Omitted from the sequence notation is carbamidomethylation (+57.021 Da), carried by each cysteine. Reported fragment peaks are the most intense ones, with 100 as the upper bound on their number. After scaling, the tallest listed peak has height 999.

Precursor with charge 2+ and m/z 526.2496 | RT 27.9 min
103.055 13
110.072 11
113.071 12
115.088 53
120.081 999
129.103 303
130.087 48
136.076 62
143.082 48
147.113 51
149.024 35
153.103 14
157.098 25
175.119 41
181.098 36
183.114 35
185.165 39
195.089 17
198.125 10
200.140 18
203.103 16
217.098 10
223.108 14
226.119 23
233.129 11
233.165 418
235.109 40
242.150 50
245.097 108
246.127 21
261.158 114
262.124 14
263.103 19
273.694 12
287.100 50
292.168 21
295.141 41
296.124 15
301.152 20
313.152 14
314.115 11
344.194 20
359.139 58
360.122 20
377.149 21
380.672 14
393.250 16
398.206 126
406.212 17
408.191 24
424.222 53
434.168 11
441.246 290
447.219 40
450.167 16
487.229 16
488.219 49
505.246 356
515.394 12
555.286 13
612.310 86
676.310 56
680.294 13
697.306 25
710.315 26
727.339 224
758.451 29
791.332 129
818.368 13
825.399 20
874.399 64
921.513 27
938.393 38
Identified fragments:
m/z 147.113: y1
m/z 408.191: y3
m/z 505.246: y4
m/z 676.310: y6
m/z 938.393: y8
m/z 261.158: b2
m/z 791.332: b7
m/z 129.103: y1-H2O
m/z 130.087: y1-NH3
m/z 344.194: y3-CH4SO
m/z 441.246: y4-CH4SO
m/z 488.219: y4-NH3
m/z 555.286: y5-CH4SO
m/z 612.310: y6-CH4SO
m/z 727.339: y7-CH4SO
m/z 233.165: a2
m/z 235.109: FD-CO internal
m/z 245.097: PM(ox) internal
m/z 263.103: FD internal
m/z 287.100: DGN internal
m/z 359.139: NPM(ox) internal
m/z 434.168: FDGN internal
m/z 120.081: Imm-F
Hits:
* LFDGNPM(ox)NK (near certain)
Chemical formula: C45H70N12O15S; Intensity explained: 73%; Cleavages seen: 7 of 8; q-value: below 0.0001; From protein: Flagellar filament outer layer protein FlaA (FUT82_03555, A0A0B7GZY4); Residues: 81-89; Observed mass: 1050.485 Da; Order taken from the database: G4-N5

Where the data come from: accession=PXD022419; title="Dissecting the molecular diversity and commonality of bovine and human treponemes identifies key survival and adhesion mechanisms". The sample: material: cell pellet. Digestion of the proteins employed trypsin. The instrument was Q Exactive.